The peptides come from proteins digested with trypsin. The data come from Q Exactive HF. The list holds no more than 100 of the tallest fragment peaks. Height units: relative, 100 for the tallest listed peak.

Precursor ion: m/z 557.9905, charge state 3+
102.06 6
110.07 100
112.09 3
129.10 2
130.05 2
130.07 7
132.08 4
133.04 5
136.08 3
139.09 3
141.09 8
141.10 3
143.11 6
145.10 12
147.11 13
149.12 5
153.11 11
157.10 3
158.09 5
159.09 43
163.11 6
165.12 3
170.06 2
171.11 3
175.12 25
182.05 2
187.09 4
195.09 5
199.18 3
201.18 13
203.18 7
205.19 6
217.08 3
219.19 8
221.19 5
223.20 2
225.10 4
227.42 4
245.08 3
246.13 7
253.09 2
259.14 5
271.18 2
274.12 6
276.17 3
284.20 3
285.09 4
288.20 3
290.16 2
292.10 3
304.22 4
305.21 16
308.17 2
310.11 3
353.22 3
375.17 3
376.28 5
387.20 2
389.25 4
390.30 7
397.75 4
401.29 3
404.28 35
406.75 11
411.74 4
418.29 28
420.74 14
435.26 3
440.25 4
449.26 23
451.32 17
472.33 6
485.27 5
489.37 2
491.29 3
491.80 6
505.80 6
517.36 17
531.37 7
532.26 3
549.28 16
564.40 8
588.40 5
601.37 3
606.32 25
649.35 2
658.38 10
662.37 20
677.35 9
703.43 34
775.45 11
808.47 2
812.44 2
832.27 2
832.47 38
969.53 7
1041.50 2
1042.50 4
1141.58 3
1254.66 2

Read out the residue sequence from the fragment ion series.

For precursor m/z 557.9905 and charge 3+: neutral mass 1670.950 Da.

Starting from water plus a proton (19.018), the y series reads from the C-terminus:
y1 175.12: +156.10 = R
y2 276.17: +101.05 = T
y3 389.25: +113.08 = L/I
y4 549.28: +160.03 = C(+57.02)
y5 662.37: +113.09 = L/I
y6 775.45: +113.08 = L/I
y7 832.47: +57.02 = G
y8 969.53: +137.06 = H
y10 1141.58: +172.05 = a gap, perhaps D + G
y11 1254.66: +113.08 = L/I
Step from the last y ion to MH+: 417.30 = L/I with the terminal +304.21

b series read N-terminus first; origin at a proton (1.007):
b1 418.29: +417.28 = L/I with the terminal +304.21
b2 531.37: +113.08 = L/I
b3 588.40: +57.03 = G
b4 703.43: +115.03 = D

Spectrum assigned to (itraq8)-ILGDHGLIC(cam)ITR (calc. 1670.944 Da). These steps cannot tell L from I.

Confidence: 0.99
Peak assignments:
175.12 → y1
276.17 → y2
389.25 → y3
549.28 → y4
662.37 → y5
775.45 → y6
832.47 → y7
969.53 → y8
485.27 → y8++
1141.58 → y10
1254.66 → y11
418.29 → b1
531.37 → b2
588.40 → b3
703.43 → b4
420.74 → b5++
449.26 → b6++
505.80 → b7++
158.09 → y1-NH3
259.14 → y2-NH3
532.26 → y4-NH3
411.74 → b5-H2O++
440.25 → b6-H2O++
390.30 → a1
171.11 → LG internal
195.09 → HG internal
225.10 → DH-CO internal
246.13 → IC(cam)-CO internal
253.09 → DH internal
274.12 → IC(cam) internal
284.20 → GLI internal
310.11 → GDH internal
375.17 → C(cam)IT internal
387.20 → LIC(cam) internal
110.07 → imm H
112.09 → imm R-NH3
133.04 → imm C(cam)
305.21 → whole tag